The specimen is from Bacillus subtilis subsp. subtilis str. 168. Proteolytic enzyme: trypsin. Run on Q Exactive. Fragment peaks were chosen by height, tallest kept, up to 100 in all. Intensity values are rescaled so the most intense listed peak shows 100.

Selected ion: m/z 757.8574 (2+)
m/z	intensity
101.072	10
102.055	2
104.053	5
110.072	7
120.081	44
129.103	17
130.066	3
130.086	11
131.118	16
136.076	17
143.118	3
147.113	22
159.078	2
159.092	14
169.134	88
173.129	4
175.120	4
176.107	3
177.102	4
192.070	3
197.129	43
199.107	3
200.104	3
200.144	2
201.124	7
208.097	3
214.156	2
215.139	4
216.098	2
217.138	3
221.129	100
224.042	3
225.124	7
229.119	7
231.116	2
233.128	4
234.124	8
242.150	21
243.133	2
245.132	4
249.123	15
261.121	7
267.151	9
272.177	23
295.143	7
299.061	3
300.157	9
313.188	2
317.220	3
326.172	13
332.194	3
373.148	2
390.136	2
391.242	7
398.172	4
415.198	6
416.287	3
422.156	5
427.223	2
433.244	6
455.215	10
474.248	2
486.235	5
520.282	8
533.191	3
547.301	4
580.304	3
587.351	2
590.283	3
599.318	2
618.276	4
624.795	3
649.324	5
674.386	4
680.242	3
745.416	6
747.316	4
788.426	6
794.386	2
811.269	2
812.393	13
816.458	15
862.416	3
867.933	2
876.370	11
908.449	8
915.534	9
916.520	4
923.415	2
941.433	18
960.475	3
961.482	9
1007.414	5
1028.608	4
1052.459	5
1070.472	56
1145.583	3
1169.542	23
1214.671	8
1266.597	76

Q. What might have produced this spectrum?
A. TFPVEEYEEMLK (firm)

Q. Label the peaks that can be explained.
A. 102.055 imm(E) | 104.053 imm(M) | 120.081 imm(F) | 129.103 y1-H2O | 130.086 y1-NH3 | 136.076 imm(Y) | 147.113 y1 | 169.134 internal-PV-CO | 197.129 internal-PV | 201.124 internal-VE-CO | 217.138 internal-ML-CO | 221.129 a2 | 229.119 internal-VE | 231.116 b2-H2O | 245.132 internal-ML | 249.123 b2 | 326.172 internal-PVE | 390.136 internal-EEM | 391.242 y3 | 422.156 internal-EEY | 455.215 internal-PVEE | 520.282 y4 | 618.276 internal-PVEEY | 624.795 y10-H2O^2+ | 649.324 y5 | 747.316 internal-PVEEYE | 812.393 y6 | 923.415 y7-H2O | 941.433 y7 | 1052.459 y8-H2O | 1070.472 y8 | 1169.542 y9 | 1266.597 y10

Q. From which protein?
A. Putative methyltransferase YqeM (yqeM, P54458), residues 199 to 210.

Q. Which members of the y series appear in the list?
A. y1, y3, y4, y5, y6, y7, y8, y9 and y10.

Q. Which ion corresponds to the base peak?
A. The signal at m/z 221.129 is annotated a2: the first 2 residues (TF), charge 1+, minus CO.

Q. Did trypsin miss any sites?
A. There are none.